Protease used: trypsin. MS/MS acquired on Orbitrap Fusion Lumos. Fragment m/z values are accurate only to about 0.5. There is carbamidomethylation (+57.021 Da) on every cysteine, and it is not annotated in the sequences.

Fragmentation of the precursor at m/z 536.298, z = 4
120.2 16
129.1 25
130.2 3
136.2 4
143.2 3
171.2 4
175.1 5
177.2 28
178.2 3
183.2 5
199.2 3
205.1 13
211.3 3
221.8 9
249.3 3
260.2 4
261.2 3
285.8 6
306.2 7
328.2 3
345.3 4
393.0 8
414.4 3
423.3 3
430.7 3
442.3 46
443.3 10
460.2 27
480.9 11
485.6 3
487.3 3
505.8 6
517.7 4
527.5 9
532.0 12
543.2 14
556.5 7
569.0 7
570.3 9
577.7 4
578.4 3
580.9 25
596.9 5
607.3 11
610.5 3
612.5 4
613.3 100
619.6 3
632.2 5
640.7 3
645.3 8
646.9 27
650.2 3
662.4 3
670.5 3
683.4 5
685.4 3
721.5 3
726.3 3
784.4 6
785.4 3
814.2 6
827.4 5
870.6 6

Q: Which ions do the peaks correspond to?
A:
  175.1 y1 +R
  345.3 y3 +AV
  442.3 y4 +P
  221.8 y4++
  570.3 y5 +K
  683.4 y6 +L
  393.0 y7++ +T
  556.5 y10++ +TPE
  662.4 y12++ +PD
  543.2 y14+++ +FR
  870.6 y15++ +L
  580.9 y15+++
  613.3 y16+++ +P
  646.9 y17+++ +T
  205.1 b2 +GF
  306.2 b3 +T
  328.2 y3-NH3
  645.3 b6-H2O
  177.2 a2
  532.0 p-H2O++++
  120.2 F immonium
  443.3 y4 isotope

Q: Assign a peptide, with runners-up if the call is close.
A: GFTPLFRPDTPETLKPAVR, firm

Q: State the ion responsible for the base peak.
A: At m/z 613.3: y16+++, corresponding to the last 16 residues (PLFRPDTPETLKPAVR), charge 3+.

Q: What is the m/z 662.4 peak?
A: Peak at m/z 662.4, assigned y12++: the last 12 residues (PDTPETLKPAVR), charge 2+.